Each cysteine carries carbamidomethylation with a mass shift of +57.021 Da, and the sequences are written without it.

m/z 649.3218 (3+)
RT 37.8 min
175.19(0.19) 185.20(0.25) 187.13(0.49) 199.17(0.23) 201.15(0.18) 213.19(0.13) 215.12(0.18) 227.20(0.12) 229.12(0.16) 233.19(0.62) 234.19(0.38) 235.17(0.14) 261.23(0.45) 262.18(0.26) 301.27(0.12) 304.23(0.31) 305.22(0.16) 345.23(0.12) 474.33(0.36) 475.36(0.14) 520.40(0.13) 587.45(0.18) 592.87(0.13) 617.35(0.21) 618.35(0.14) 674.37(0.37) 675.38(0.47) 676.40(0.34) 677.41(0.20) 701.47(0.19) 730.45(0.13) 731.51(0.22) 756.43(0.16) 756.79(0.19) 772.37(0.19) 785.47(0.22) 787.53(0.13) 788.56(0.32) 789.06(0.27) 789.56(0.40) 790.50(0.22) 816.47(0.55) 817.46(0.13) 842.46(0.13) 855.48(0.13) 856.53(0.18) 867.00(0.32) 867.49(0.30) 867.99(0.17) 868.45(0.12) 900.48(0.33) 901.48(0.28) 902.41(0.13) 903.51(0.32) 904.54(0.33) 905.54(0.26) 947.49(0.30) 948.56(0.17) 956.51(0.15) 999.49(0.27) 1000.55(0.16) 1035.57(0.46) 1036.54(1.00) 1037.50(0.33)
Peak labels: 175.19 y1+ +R | 345.23 y3+ +GL | 474.33 y4+ +E | 587.45 y5+ +I | 701.47 y6+ +N | 816.47 y7+ +D | 947.49 y8+ +M | 756.43 y13++ | 215.12 b2+ +DV | 772.37 b7+ | 900.48 b8+ +Q | 999.49 b9+ +V | 187.13 a2+ | 475.36 y4+ M+1 | 817.46 y7+ M+1 | 948.56 y8+ M+1 | 1000.55 b9+ M+1
Rank 1: DVYGHTVQVMDNIEGLR
Assignment confidence: 99%
Runners-up: none
Formula: C83H132N24O28S
Mass error: +3.7 ppm
Explained intensity: 25%
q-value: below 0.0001
Protein match: Magnesium transport protein CorA (corA, A9A3H0)
Organism: Nitrosopumilus maritimus
Measured neutral mass: 1944.944 Da

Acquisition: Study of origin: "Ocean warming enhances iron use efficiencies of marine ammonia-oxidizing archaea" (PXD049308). Species: Nitrosopumilus maritimus SCM1. Conditions of this sample: strain: SCM1; material: whole cells; medium: trace metal clean medium with 1 mM ammonia. The protein sample was treated with trypsin for digestion. Instrument: Orbitrap Fusion. Low-resolution MS/MS; allow 0.5 m/z on fragment masses.